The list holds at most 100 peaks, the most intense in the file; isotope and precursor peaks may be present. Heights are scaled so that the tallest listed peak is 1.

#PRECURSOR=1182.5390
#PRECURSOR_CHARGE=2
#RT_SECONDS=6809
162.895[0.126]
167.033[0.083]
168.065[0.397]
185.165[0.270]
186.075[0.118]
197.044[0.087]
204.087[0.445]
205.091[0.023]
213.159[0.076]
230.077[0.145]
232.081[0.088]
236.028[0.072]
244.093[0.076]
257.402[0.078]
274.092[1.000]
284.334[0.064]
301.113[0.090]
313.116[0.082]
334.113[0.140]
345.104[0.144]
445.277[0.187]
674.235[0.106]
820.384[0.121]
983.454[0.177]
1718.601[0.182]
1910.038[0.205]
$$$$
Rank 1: IVNDDQSFYADIYMEDGQIK
Certainty: uncertain
Annotation:
a2 185.165
b2 213.159
y4 445.277
y7 820.384
y8 983.454

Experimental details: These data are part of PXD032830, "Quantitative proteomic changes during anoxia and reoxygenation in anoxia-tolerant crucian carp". Sample details: organism: Carassius carassius. The proteins had been digested by trypsin. Acquired on Q Exactive.